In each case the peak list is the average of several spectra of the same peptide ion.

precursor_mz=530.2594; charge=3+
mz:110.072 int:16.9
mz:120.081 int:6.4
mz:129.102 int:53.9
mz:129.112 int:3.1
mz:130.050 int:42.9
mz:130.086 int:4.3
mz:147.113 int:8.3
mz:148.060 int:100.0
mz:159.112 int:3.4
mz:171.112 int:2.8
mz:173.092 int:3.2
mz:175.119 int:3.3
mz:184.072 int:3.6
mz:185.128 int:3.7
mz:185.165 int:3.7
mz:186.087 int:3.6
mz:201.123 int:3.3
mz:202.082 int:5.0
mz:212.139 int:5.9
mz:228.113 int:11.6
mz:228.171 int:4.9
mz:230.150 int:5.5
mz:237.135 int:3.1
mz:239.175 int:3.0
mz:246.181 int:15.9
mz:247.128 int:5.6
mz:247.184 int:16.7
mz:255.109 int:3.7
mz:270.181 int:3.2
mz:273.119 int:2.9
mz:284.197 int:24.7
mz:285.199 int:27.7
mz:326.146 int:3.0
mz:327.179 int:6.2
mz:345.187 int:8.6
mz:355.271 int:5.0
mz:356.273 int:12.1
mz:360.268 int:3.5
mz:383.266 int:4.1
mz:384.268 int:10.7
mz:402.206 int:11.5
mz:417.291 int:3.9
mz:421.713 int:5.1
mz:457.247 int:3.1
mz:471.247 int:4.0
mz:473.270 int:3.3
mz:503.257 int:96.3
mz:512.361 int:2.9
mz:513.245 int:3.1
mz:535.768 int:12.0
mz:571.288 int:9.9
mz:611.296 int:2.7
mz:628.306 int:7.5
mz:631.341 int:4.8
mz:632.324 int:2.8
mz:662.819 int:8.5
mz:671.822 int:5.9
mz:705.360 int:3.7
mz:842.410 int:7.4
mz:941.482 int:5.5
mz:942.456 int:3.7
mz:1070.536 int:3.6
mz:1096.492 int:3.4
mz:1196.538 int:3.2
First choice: KTTAAMTHVEANSVE
Est. probability: 99%
Runners-up: n/a
PTMs: none
Chemical formula: C65H109N19O25S
Calculated mass: 1587.7563 Da
Intensity explained: 39%
Cleavages seen: 10 of 14
From protein: Cytosine permease (codB, P0AA82)
Order not shown by the fragments: K1-T2, T3-A5, M6-T7
Peak identities:
mz:110.072 int:16.9 "immonium H"
mz:120.081 int:6.4 "?"
mz:129.102 int:53.9 "?"
mz:129.112 int:3.1 "?"
mz:130.050 int:42.9 "y1-H2O"
mz:130.086 int:4.3 "?"
mz:147.113 int:8.3 "?"
mz:148.060 int:100.0 "y1"
mz:159.112 int:3.4 "?"
mz:171.112 int:2.8 "?"
mz:173.092 int:3.2 "?"
mz:175.119 int:3.3 "?"
mz:184.072 int:3.6 "?"
mz:185.128 int:3.7 "?"
mz:185.165 int:3.7 "?"
mz:186.087 int:3.6 "?"
mz:201.123 int:3.3 "?"
mz:202.082 int:5.0 "?"
mz:212.139 int:5.9 "b2-H2O"
mz:228.113 int:11.6 "?"
mz:228.171 int:4.9 "?"
mz:230.150 int:5.5 "b2"
mz:237.135 int:3.1 "b5(2+)"
mz:239.175 int:3.0 "?"
mz:246.181 int:15.9 "?"
mz:247.128 int:5.6 "y2"
mz:247.184 int:16.7 "?"
mz:255.109 int:3.7 "int(ANS-H2O)"
mz:270.181 int:3.2 "?"
mz:273.119 int:2.9 "int(ANS)"
mz:284.197 int:24.7 "?"
mz:285.199 int:27.7 "?"
mz:326.146 int:3.0 "?"
mz:327.179 int:6.2 "?"
mz:345.187 int:8.6 "?"
mz:355.271 int:5.0 "?"
mz:356.273 int:12.1 "?"
mz:360.268 int:3.5 "?"
mz:383.266 int:4.1 "?"
mz:384.268 int:10.7 "?"
mz:402.206 int:11.5 "?"
mz:417.291 int:3.9 "?"
mz:421.713 int:5.1 "b8(2+)"
mz:457.247 int:3.1 "?"
mz:471.247 int:4.0 "b9(2+)"
mz:473.270 int:3.3 "b5"
mz:503.257 int:96.3 "?"
mz:512.361 int:2.9 "?"
mz:513.245 int:3.1 "?"
mz:535.768 int:12.0 "b10(2+)"
mz:571.288 int:9.9 "b11(2+)"
mz:611.296 int:2.7 "?"
mz:628.306 int:7.5 "b12(2+)"
mz:631.341 int:4.8 "?"
mz:632.324 int:2.8 "?"
mz:662.819 int:8.5 "b13-H2O(2+)"
mz:671.822 int:5.9 "b13(2+)"
mz:705.360 int:3.7 "b7"
mz:842.410 int:7.4 "b8"
mz:941.482 int:5.5 "b9"
mz:942.456 int:3.7 "?"
mz:1070.536 int:3.6 "b10"
mz:1096.492 int:3.4 "?"
mz:1196.538 int:3.2 "?"

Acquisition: This sample is of Escherichia coli origin. Fragmentation type: HCD.